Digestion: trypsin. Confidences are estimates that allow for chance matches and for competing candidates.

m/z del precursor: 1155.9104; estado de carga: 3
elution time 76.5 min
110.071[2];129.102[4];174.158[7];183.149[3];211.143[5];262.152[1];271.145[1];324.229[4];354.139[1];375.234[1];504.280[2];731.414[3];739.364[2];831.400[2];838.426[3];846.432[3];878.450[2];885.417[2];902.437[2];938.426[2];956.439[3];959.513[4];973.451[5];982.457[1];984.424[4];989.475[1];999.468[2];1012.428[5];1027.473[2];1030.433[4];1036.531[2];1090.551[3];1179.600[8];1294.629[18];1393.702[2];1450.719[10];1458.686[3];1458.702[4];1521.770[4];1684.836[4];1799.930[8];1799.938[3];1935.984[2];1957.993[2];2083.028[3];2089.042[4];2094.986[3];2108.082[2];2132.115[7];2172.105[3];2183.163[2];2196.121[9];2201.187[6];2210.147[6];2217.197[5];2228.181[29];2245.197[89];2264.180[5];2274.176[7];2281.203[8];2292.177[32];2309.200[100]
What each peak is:
m/z 262.15: y2 +SR
m/z 375.23: y3 +L
m/z 504.28: y4 +E
m/z 731.41: y6 +NI
m/z 846.43: y7 +D
m/z 959.51: y8 +L
m/z 1179.60: y10 +GY
m/z 1294.63: y11 +N[+0.9840]
m/z 1393.70: y12 +V
m/z 1450.72: y13 +G
m/z 1521.77: y14 +A
m/z 1684.84: y15 +Y
m/z 831.40: b7
m/z 902.44: b8 +A
m/z 1458.69: b13
m/z 2172.11: b20
m/z 354.14: b3-NH3
m/z 885.42: b8-NH3
m/z 956.44: b9-NH3
Top candidate: QNQYSPLAAEEQVPLIYAGVN[+0.9840]GYLDNIELSR 99%
Mass error: -0.2 ppm | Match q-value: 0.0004 | Observed mass: 3464.709 Da